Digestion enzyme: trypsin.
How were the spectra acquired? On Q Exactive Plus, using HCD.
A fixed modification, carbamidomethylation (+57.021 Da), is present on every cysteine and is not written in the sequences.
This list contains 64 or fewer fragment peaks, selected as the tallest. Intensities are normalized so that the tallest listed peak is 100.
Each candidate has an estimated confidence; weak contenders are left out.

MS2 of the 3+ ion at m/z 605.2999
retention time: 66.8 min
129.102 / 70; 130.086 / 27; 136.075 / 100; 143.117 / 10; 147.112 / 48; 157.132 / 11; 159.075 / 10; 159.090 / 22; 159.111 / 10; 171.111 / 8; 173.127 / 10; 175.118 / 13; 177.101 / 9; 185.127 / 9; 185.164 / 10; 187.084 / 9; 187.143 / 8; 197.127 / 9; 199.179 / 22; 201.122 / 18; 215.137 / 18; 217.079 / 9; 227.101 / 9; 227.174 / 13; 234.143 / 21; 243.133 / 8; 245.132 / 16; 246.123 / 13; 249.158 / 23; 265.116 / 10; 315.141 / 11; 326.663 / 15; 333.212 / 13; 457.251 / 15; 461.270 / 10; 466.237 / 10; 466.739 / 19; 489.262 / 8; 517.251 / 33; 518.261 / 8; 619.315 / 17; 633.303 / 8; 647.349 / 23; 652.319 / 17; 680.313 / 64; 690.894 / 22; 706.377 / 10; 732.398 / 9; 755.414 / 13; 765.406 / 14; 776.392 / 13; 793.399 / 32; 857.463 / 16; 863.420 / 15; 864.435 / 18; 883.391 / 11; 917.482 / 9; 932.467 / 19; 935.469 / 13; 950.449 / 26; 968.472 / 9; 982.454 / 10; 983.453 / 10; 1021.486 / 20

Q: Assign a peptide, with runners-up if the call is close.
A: TRCVYIASSEWQVSK - 0.99

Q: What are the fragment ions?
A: 129.10 y1-H2O; 130.09 y1-NH3; 136.08 Y immonium; 147.11 y1; 157.13 IA-CO internal; 159.08 AS internal; 159.09 W immonium; 185.13 IA internal; 217.08 SE internal; 234.14 y2; 315.14 WQ internal; 333.21 y3; 461.27 y4; 466.24 y12+++; 517.25 b4; 647.35 y5; 652.32 a5; 680.31 b5; 765.41 a6; 776.39 y6; 793.40 b6; 863.42 y7; 864.44 b7; 950.45 y8; 1021.49 y9